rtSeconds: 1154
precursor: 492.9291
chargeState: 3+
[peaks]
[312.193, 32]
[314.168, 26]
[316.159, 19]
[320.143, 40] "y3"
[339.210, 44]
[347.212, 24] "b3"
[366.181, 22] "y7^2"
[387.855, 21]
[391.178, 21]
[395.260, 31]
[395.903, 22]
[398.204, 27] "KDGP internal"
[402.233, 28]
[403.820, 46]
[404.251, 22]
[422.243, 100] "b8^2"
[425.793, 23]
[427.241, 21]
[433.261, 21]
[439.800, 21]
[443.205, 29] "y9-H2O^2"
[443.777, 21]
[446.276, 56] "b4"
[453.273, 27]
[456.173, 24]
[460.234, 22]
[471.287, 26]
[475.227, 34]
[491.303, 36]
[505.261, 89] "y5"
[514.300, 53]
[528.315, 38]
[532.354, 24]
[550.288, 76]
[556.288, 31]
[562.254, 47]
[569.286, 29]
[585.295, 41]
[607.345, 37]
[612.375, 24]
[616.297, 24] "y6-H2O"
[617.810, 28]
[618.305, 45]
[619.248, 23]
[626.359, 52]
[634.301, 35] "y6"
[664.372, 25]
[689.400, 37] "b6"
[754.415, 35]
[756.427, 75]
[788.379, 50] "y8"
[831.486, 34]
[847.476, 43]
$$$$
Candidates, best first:
#1 AFKVKDGPEGKEAT (near certain)
Matched intensity: 28% | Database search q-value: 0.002 | Protein match: Non-specific lipid-transfer protein (Cadr_000013925, A0A5N4DCD2) | Taxon: Camelus dromedarius | Measured neutral mass: 1475.765 Da | Residues whose order the peaks leave open: A1-K3, K5-D6, G10-K11, E12-T14

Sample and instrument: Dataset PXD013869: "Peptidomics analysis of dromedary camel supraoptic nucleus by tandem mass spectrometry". The sample analysed here came from Camelus dromedarius. Seasonal peptidomics of the dromedary camel supraoptic nucleus, part of a study linking hypothalamo-neurohypophyseal system adaptation to summer dehydration. Tissue extracts from summer (n=3) and winter (n=4) animals were pooled by season, fractionated by HPLC, and peptide-containing fractions were characterized by LC-MS/MS for qualitative comparison. Sample details: run type: fraction series; material: supraoptic nucleus; setting: winter; extract: aqueous 2,5-dihydroxybenzoic acid extract, C18 HPLC fraction. The peptides under study were measured in the absence of a protease digestion step. Acquired on impact HD.